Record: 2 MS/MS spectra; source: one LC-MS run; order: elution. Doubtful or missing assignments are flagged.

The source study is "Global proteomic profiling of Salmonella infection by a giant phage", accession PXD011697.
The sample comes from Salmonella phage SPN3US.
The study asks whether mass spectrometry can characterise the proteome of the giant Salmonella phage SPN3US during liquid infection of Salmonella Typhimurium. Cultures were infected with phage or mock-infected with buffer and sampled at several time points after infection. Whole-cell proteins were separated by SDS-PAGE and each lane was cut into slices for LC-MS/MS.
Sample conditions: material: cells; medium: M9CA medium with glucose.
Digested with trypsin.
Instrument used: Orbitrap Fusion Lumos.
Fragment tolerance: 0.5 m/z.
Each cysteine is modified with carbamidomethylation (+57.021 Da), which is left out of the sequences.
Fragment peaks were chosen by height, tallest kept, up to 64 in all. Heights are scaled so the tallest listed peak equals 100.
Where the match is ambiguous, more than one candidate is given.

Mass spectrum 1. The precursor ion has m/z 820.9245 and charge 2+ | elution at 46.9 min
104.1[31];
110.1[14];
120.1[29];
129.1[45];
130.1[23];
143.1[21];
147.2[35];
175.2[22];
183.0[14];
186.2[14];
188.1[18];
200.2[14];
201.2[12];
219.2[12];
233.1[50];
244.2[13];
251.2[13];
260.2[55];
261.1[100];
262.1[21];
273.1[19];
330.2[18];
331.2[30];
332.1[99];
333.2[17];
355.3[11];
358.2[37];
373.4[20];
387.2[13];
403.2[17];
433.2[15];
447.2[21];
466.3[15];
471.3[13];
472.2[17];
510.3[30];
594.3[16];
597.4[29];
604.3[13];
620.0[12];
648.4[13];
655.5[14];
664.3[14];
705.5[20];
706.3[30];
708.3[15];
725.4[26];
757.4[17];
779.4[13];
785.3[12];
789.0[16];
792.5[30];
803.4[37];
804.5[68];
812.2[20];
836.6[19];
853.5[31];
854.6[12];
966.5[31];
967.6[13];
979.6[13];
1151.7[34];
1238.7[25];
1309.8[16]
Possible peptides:
* MQ(deam)AASGQLQQSHLLK	high
Share of listed intensity explained: 49%
Fragment matches: imm H (110.1), y1-H2O (129.1), y1 (147.2), a2 (233.1), y2 (260.2), b2 (261.1), b3 (332.1), y3-H2O (355.3), y3 (373.4), b4 (403.2), b5-H2O (472.2), y4 (510.3), y5 (597.4), y11^2+ (620.0), y12^2+ (655.5), y6 (725.4), prec-H2O^2+ (812.2), y7 (853.5), y7 isotope (854.6), y8 (966.5), y8 isotope (967.6), y10 (1151.7), y11 (1238.7), y12 (1309.8)

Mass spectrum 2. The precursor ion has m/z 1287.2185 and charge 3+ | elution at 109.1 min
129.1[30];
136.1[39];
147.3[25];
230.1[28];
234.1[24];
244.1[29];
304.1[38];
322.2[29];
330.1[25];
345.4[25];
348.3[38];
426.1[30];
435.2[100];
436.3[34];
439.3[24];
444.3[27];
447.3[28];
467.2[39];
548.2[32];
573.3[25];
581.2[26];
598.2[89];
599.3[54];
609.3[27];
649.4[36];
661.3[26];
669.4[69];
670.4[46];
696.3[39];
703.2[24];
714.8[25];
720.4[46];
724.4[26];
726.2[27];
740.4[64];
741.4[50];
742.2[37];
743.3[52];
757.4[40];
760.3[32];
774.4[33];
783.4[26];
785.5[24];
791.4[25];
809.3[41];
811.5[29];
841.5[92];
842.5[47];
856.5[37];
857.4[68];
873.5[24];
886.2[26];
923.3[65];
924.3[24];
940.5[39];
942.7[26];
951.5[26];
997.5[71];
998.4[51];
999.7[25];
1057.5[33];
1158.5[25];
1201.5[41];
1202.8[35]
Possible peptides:
* NQDNHSINSQN(deam)GDGVGYTMAYEFDGFGVTAAYSNSK	low
* NQDNHSIN(deam)SQNGDGVGYTMAYEFDGFGVTAAYSNSK	very low
* NQDNHSINSQ(deam)NGDGVGYTMAYEFDGFGVTAAYSNSK	very low
Fragment matches (first sequence): y1-H2O (129.1), imm Y (136.1), y1 (147.3), y2 (234.1), a3 or y3-H2O (330.1), y3 (348.3), y4 (435.2), y4 isotope (436.3), a4 (444.3), y5-NH3 or a5 (581.2), y5 (598.2), b5 (609.3), y6 (669.4), b6 (696.3), y7 (740.4), b7-H2O or b15^2+ (791.4), b7 (809.3), y8 (841.5), y8 isotope (842.5), b8 (923.3), b8 isotope (924.3), y9 (940.5), y10 (997.5), y10 isotope (998.4), y12 (1201.5)